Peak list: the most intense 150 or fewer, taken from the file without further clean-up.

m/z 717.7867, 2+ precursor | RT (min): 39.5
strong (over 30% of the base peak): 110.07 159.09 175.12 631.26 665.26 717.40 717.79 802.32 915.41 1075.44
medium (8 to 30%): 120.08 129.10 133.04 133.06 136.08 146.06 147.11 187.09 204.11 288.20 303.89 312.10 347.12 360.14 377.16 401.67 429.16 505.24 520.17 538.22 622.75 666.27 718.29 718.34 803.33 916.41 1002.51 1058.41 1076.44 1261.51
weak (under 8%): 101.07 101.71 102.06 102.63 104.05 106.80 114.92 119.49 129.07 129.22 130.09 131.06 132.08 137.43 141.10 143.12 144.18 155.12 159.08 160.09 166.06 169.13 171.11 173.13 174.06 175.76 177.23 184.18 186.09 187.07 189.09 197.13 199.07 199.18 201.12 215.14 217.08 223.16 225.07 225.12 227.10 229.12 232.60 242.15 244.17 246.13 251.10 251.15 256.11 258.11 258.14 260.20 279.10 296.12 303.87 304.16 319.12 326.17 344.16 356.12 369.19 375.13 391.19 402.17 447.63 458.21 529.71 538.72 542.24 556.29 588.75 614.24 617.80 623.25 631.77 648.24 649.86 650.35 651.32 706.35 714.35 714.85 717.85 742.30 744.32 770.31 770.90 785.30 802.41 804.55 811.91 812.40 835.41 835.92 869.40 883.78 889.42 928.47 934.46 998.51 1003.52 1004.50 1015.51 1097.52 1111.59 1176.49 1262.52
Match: [Acetyl]-MWC[Carbamidomethyl]LHC[Carbamidomethyl]NSER
Confidence: very high
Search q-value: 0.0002
Protein match: IQ motif and SEC7 domain-containing protein 1 (IQSEC1, Q6DN90)
Taxon: Homo sapiens
Observed mass: 1433.559 Da
Labelled peaks:
- 802.32: y6
- 159.09: immonium W
- 1075.44: y8
- 915.41: y7
- 665.26: y5
- 717.79: parent 2+
- 175.12: y1
- 110.07: immonium H
- 631.26: y9 2+
- 360.14: b2
- 401.67: y6 2+
- 538.22: y8 2+
- 803.33: y6 13C
- 505.24: y4
- 622.75: y9-NH3 2+
- 916.41: y7 13C
- 1076.44: y8 13C
- 718.29: parent 2+ 13C
- 347.12: WC[Carbamidomethyl] internal
- 1261.51: y9
- 666.27: y5 13C
- 146.06: a1
- 1058.41: y8-NH3
- 133.04: immonium C(cam)
- 520.17: b3
- 458.21: y7 2+
- 102.06: immonium E
- 631.77: y9 2+ 13C
- 319.12: WC[Carbamidomethyl]-CO internal
- 770.31: b5
- 538.72: y8 2+ 13C
- 174.06: b1
- 391.19: y3
- 623.25: y9-NH3 2+ 13C
- 785.30: y6-NH3
- 104.05: immonium M
- 648.24: y5-NH3
- 1262.52: y9 13C
- 199.07: SE-H2O internal
- 189.09: SE-CO internal
- 217.08: SE internal
- 160.09: immonium W 13C
- 251.15: LH internal
- 529.71: y8-NH3 2+
- 402.17: y6 2+ 13C
- 304.16: y2
- 223.16: LH-CO internal

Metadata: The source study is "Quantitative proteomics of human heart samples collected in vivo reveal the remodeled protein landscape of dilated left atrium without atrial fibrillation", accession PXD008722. Derived from Homo sapiens. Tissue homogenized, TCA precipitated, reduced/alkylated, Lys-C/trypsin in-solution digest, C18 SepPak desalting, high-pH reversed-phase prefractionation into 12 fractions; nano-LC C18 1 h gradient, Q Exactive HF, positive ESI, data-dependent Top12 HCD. Recorded for this sample: material: right atrium biopsy; clinical group: mitral valve regurgitation; fraction: 11. Peptides were generated by digestion with trypsin. The data were collected using HCD fragmentation.